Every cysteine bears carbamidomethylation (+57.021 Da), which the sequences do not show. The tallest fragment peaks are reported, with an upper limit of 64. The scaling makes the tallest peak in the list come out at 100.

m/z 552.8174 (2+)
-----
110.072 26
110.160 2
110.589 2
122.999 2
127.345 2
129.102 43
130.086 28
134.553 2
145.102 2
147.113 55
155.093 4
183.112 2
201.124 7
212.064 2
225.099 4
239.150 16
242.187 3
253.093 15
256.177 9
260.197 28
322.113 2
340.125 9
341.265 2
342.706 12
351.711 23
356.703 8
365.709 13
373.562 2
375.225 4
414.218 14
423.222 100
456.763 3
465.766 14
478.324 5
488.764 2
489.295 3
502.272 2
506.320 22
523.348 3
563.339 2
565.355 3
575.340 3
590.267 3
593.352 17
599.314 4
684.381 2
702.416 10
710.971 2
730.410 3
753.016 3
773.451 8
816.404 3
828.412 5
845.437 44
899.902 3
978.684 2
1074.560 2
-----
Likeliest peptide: VRLHSHDIK, probability 0.99
PTMs: none | Calculated monoisotopic mass: 1103.6200 Da | Bonds covered: 6 of 8 | Protein match: Stromal cell-derived factor 2-like protein 1 (Sdf2l1, Q9ESP1) | Order taken from the database: V1-R2, L3-H4
Ion assignments: 147.113 y1 +K; 260.197 y2 +I; 375.225 y3 +D; 599.314 y5 +SH; 256.177 b2 +VR; 506.320 b4 +LH; 593.352 b5 +S; 730.410 b6 +H; 365.709 b6²⁺; 845.437 b7 +D; 423.222 b7²⁺; 129.102 y1-H2O; 130.086 y1-NH3; 242.187 y2-H2O; 239.150 b2-NH3; 489.295 b4-NH3; 575.340 b5-H2O; 356.703 b6-H2O²⁺; 828.412 b7-NH3; 414.218 b7-H2O²⁺; 341.265 a3; 478.324 a4; 565.355 a5; 702.416 a6; 225.099 int. HS; 253.093 int. HD; 322.113 int. SHD-H2O; 340.125 int. SHD; 110.072 Imm-H

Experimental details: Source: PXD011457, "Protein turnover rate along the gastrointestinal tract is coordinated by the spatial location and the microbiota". Organism of origin: Mus musculus. Experimental condition: fraction: SAX fraction pH 11. Digestion protease: trypsin. Which fragmentation method? HCD.